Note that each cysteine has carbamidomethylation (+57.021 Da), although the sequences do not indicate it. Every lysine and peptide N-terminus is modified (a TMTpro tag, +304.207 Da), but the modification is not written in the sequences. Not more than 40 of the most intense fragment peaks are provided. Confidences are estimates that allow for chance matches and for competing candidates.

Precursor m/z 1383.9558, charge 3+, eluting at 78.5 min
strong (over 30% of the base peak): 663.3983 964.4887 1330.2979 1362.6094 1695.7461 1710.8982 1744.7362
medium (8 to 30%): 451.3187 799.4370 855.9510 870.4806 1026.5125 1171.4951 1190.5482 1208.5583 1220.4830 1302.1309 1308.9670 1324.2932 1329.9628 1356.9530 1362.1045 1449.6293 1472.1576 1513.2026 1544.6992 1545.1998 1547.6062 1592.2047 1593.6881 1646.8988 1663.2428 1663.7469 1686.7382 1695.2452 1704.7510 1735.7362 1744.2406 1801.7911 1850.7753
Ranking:
1) M[+15.9949]LPHAPGVQM[+15.9949]QAIPEDAVHEDS[+79.9663]GDEDGEDPDK: 90%
Calculated mass: 4148.8477 Da; From protein: Histone deacetylase 2 (Hdac2, P70288); Position in protein: 373-404; Precursor neutral mass: 4148.846 Da; Order taken from the database: M1-P3, P6-I13, P14-D16, A17-D21, S22-D24, E25-D26, G27-D29, P30-D31
Peak identities:
y3: 663.40
y29++: 1744.74
y29-H3PO4++: 1695.75
y6: 964.49
b13: 1710.90
b26-H3PO4++ iso1: 1545.20
b29-H3PO4++: 1695.25
b21++: 1302.13
y1: 451.32
b29++: 1744.24
y19-H3PO4++: 1171.50
b5: 870.48
b13++: 855.95
y8: 1208.56
b26++: 1593.69
b13-CH4SO: 1646.90
y11-H3PO4: 1449.63
y19++: 1220.48
b26-H3PO4++: 1544.70
y11: 1547.61
b16++: 1026.51
b4: 799.44
y8-H2O: 1190.55

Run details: The sample is from Mus musculus. Sample details: material: bone marrow-derived macrophages. Digestion enzyme: trypsin. Instrument: Orbitrap Eclipse, CID.